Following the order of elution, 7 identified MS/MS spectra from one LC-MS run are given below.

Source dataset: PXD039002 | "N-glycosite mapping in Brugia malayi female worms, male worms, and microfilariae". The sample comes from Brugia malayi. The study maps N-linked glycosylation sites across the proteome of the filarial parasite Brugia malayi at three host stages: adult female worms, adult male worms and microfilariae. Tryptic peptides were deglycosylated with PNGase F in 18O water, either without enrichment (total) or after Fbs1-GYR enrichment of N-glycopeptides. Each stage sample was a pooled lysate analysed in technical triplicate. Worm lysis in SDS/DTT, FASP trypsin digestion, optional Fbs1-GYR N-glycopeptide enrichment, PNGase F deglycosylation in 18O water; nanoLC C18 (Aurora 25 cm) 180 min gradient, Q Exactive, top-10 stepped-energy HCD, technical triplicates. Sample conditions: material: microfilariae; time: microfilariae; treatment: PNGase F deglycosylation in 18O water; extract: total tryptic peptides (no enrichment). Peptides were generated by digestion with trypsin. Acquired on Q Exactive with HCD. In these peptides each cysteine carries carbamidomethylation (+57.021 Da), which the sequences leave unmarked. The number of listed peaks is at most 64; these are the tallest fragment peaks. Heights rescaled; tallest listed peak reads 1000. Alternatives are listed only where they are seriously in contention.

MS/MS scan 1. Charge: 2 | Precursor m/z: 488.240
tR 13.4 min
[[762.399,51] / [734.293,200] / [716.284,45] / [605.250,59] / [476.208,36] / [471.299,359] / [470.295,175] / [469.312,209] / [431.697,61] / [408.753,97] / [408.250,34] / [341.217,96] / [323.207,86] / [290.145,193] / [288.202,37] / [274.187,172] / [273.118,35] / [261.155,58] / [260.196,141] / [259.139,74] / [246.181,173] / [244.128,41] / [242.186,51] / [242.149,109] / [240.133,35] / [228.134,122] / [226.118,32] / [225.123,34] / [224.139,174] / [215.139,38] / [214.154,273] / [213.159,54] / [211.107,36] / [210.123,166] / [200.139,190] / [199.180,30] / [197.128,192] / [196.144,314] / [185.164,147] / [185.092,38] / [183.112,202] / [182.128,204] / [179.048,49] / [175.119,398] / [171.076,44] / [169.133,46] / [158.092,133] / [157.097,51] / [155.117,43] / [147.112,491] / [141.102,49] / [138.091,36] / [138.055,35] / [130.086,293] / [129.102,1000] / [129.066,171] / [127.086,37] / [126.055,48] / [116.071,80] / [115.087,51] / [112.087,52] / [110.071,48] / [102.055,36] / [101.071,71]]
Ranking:
  IKEEADDR - 90%
What each peak is: {"102.055": "E immonium", "112.087": "R-NH3 immonium", "158.092": "y1-NH3", "175.119": "y1", "242.186": "b2", "273.118": "y2-NH3", "290.145": "y2", "431.697": "y7++", "476.208": "y4", "605.250": "y5", "716.284": "y6-H2O", "734.293": "y6"}

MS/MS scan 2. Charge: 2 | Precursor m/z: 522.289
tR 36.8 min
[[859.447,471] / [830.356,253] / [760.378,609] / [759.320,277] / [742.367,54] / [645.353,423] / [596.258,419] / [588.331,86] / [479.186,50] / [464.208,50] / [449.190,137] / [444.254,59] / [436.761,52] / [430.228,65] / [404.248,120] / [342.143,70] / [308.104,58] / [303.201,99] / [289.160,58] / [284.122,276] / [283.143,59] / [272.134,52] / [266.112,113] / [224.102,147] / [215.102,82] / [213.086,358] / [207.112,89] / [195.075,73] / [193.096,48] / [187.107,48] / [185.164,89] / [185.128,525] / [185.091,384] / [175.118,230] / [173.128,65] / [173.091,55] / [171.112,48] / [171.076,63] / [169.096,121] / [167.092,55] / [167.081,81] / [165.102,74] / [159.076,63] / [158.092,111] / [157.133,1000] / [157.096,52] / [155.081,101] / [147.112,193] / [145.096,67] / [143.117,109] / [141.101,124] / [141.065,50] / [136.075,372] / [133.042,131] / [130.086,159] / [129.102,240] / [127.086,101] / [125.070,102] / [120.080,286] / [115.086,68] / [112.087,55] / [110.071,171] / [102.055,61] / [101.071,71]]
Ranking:
  ALVDGPSTGVK - 99%
What each peak is: {"129.102": "y1-H2O", "130.086": "y1-NH3", "147.112": "y1", "157.133": "a2", "185.128": "b2", "303.201": "y3", "404.248": "y4", "430.228": "y9++", "588.331": "y6", "645.353": "y7", "742.367": "y8-H2O", "760.378": "y8", "859.447": "y9"}

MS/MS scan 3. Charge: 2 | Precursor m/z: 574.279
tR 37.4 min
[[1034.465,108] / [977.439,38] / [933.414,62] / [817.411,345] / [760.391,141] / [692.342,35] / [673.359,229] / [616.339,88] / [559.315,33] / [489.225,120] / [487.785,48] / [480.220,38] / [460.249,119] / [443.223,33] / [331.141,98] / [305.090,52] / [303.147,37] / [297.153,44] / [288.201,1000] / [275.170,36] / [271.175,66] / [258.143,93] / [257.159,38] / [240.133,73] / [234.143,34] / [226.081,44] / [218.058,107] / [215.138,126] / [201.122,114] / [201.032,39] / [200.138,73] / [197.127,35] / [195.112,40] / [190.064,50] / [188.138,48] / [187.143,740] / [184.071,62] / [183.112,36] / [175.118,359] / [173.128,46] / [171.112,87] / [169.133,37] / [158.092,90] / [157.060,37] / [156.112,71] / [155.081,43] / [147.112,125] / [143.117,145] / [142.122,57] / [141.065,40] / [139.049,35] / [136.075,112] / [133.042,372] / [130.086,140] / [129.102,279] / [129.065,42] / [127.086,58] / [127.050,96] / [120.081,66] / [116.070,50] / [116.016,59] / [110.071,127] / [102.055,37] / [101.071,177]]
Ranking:
  LGCGSGGVGDIR - 99%
What each peak is: {"133.042": "C(cam) immonium", "143.117": "a2", "158.092": "y1-NH3", "171.112": "b2", "175.118": "y1", "190.064": "GC-CO internal", "218.058": "GC internal", "271.175": "y2-NH3", "288.201": "y2", "303.147": "a3", "305.090": "CGS internal", "331.141": "b3", "443.223": "y4-NH3", "460.249": "y4", "480.220": "y10-H2O++", "489.225": "y10++", "559.315": "y5", "616.339": "y6", "673.359": "y7", "760.391": "y8", "817.411": "y9", "977.439": "y10", "1034.465": "y11"}

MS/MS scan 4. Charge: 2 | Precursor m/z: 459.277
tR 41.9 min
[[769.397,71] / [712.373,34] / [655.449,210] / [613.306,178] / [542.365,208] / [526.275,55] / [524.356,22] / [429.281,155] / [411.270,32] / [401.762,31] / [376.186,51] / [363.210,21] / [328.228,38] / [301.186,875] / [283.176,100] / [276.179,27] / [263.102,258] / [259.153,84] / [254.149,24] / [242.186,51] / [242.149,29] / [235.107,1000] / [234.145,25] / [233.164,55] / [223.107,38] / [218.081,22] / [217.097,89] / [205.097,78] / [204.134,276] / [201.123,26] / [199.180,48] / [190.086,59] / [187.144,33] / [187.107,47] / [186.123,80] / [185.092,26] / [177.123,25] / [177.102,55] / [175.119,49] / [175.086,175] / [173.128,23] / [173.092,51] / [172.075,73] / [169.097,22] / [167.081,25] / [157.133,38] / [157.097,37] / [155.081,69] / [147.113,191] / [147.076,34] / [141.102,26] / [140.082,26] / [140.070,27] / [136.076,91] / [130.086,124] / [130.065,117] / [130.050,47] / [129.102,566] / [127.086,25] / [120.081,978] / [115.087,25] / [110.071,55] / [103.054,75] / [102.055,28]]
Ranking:
  DFILKPGK - 99%
What each peak is: {"120.081": "F immonium", "127.086": "PG-CO internal", "129.102": "y1-H2O", "130.086": "y1-NH3", "147.113": "y1", "155.081": "PG internal", "186.123": "y2-H2O", "187.107": "y2-NH3", "204.134": "y2", "235.107": "a2", "242.186": "LK internal", "263.102": "b2", "283.176": "y3-H2O", "301.186": "y3", "328.228": "y6++", "376.186": "b3", "401.762": "y7++", "411.270": "y4-H2O", "429.281": "y4", "542.365": "y5", "655.449": "y6"}

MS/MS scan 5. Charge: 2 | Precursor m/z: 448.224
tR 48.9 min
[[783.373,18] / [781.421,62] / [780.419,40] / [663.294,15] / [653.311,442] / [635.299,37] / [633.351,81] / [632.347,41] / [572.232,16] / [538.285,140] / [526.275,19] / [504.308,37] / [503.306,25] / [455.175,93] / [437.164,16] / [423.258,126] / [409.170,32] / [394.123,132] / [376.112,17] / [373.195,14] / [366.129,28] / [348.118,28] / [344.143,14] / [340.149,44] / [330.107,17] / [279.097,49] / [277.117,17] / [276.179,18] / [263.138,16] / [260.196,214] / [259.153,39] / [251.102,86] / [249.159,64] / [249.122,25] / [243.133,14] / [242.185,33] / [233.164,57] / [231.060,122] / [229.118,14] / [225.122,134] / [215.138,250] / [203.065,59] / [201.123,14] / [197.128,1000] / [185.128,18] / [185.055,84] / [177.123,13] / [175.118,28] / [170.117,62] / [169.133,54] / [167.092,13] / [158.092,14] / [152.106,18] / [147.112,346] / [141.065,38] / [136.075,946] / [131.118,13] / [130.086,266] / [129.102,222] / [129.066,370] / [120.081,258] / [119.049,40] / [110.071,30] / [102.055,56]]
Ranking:
  EIDDYLK - 99%
What each peak is: {"102.055": "a1", "129.102": "y1-H2O", "130.086": "y1-NH3", "136.075": "Y immonium", "147.112": "y1", "201.123": "ID-CO internal", "203.065": "DD-CO internal", "215.138": "a2", "225.122": "b2-H2O", "229.118": "ID internal", "231.060": "DD internal", "242.185": "y2-H2O", "243.133": "b2", "251.102": "DY-CO internal", "260.196": "y2", "279.097": "DY internal", "340.149": "b3-H2O", "344.143": "IDD internal", "394.123": "DDY internal", "423.258": "y3", "455.175": "b4-H2O", "538.285": "y4", "635.299": "y5-H2O", "653.311": "y5"}

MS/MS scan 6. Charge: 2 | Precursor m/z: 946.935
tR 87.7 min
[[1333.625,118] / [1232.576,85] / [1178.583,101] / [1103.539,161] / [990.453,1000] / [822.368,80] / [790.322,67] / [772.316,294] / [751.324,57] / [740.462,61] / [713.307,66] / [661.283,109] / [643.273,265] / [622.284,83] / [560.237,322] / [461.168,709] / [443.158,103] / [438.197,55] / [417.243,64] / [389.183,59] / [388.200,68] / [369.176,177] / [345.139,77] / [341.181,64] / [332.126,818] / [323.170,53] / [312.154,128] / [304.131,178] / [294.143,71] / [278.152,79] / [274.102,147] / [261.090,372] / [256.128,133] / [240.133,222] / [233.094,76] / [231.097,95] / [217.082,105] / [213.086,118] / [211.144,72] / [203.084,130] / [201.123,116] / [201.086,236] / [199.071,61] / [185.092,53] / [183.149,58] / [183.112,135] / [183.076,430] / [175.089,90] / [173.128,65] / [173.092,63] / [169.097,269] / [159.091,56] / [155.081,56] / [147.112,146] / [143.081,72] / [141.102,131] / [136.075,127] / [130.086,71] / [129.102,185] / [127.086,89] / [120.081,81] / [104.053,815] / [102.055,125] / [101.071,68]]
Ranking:
  [Acetyl]-SAMEVTEIPAAESEQMK - 99%
What each peak is: {"101.071": "Q immonium", "102.055": "a1", "104.053": "M immonium", "129.102": "y1-H2O", "130.086": "y1-NH3", "141.102": "PA-CO internal", "143.081": "AA internal", "147.112": "y1", "169.097": "PA internal", "173.092": "a2", "173.128": "VT-CO internal", "175.089": "AM-CO internal", "183.076": "b2-H2O", "183.112": "VT-H2O internal", "183.149": "IP-CO internal", "199.071": "ES-H2O internal", "201.086": "b2", "201.123": "VT internal", "203.084": "AM internal", "211.144": "IP internal", "213.086": "TE-H2O internal", "217.082": "ES internal", "231.097": "TE internal", "233.094": "ME-CO internal", "240.133": "PAA internal", "261.090": "ME internal", "278.152": "y2", "304.131": "a3", "332.126": "b3", "345.139": "SEQ internal", "369.176": "PAAE internal", "388.200": "y3-H2O", "389.183": "y3-NH3", "438.197": "y8-H2O++", "443.158": "b4-H2O", "461.168": "b4", "560.237": "b5", "622.284": "y5", "643.273": "b6-H2O", "661.283": "b6", "751.324": "y6", "772.316": "b7-H2O", "790.322": "b7", "822.368": "y7", "990.453": "y9", "1103.539": "y10", "1232.576": "y11", "1333.625": "y12"}

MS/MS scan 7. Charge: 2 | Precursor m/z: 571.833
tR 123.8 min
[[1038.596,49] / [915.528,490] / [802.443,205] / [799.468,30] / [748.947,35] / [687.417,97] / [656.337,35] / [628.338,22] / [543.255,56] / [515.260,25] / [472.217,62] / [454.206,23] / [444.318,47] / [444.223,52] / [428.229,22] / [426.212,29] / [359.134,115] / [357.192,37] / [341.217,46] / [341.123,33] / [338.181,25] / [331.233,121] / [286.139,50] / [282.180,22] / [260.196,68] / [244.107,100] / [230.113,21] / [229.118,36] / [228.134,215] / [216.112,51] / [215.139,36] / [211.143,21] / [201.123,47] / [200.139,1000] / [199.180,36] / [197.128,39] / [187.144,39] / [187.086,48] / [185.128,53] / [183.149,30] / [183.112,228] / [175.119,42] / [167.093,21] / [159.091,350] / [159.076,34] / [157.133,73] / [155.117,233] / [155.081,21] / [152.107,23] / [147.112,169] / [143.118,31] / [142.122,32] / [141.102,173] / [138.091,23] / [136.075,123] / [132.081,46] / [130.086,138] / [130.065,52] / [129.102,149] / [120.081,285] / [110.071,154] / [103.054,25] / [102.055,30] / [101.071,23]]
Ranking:
  NILDGWIALK - 99%
What each peak is: {"129.102": "y1-H2O", "130.086": "y1-NH3", "147.112": "y1", "157.133": "IA-CO internal", "159.091": "W immonium", "185.128": "IA internal", "200.139": "a2", "201.123": "LD-CO internal", "216.112": "GW-CO internal", "228.134": "b2", "229.118": "LD internal", "244.107": "GW internal", "260.196": "y2", "286.139": "LDG internal", "331.233": "y3", "341.217": "b3", "357.192": "GWI internal", "359.134": "DGW internal", "428.229": "GWIA internal", "444.318": "y4", "472.217": "LDGW internal", "687.417": "y6", "802.443": "y7", "915.528": "y8"}